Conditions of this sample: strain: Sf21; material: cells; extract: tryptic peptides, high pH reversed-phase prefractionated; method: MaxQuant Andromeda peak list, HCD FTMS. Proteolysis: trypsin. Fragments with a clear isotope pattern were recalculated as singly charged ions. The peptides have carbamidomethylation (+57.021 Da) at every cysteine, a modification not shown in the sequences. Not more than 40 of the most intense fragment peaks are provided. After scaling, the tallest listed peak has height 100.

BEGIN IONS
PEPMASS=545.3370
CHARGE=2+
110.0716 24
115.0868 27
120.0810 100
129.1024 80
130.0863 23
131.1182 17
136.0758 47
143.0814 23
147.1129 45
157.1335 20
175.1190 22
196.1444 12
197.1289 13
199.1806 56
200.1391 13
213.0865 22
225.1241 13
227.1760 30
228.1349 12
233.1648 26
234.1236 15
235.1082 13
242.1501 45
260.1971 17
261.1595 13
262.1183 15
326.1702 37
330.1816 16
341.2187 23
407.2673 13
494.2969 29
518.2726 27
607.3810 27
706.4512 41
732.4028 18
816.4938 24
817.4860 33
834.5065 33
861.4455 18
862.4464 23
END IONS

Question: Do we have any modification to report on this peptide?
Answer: No reportable modification.

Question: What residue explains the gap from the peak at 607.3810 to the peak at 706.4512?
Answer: Spacing 99.0702 -> valine (V), residue mass 99.0684.

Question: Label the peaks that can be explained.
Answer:
147.1129,y1 +K
260.1971,y2 +I
407.2673,y3 +F
494.2969,y4 +S
607.3810,y5 +L
706.4512,y6 +V
834.5065,y7 +Q
143.0814,b2 +AA
129.1024,y1-H2O
130.0863,y1-NH3
816.4938,y7-H2O
817.4860,y7-NH3
115.0868,a2
341.2187,internal IQV
120.0810,imm F

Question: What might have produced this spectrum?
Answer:
- AAIQVLSFIK - secure

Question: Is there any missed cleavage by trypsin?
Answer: No.

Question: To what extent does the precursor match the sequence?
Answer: Since the calculated m/z is 545.3370, the error works out to +0.1 ppm.

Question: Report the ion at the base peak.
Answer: That's imm F at m/z 120.0810, in other words the immonium ion of phenylalanine.